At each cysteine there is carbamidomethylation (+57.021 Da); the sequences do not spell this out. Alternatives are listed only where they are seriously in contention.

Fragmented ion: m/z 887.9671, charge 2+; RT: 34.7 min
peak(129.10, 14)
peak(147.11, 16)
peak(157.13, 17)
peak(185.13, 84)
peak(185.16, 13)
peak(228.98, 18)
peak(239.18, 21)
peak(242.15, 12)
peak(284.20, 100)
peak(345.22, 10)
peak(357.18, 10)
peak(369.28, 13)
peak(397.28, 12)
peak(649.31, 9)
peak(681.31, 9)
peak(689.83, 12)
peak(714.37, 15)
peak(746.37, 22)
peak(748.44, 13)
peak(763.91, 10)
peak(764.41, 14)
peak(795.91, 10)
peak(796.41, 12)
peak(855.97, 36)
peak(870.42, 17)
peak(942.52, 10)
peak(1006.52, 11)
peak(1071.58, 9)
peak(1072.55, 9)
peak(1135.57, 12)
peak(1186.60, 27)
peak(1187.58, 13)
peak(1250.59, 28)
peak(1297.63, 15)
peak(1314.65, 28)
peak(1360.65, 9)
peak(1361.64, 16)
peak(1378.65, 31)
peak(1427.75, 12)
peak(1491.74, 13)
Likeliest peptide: LAVIQDEEEAK(me)AM(ox)GIK
Posterior probability: 0.80
Next best: none of these (prob. 0.20)
Measured neutral mass: 1773.920 Da
Fragment ions:
129.10  y1-H2O
147.11  y1
157.13  a2
185.13  b2
242.15  internal IQ
284.20  b3
357.18  internal IQD
369.28  a4
397.28  b4
689.83  y12++
714.37  y13-CH4SO++
746.37  y13++
748.44  y7
763.91  y14-CH4SO++
764.41  y14-CH4SO++ iso1
795.91  y14++
796.41  y14++ iso1
855.97  prec-CH4SO++
942.52  y9-CH4SO
1006.52  y9
1135.57  y10
1186.60  y11-CH4SO
1250.59  y11
1314.65  y12-CH4SO
1360.65  y12-H2O
1361.64  y12-NH3
1378.65  y12
1427.75  y13-CH4SO
1491.74  y13

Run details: Sample details: organism: Metallosphaera javensis and Candidatus Micrarchaeota ARM-1; material: whole cells; treatment: co-culture with symbiont ARM-1. Protein digestion was performed with trypsin. Acquisition details: instrument Orbitrap Exploris 480, fragmentation HCD.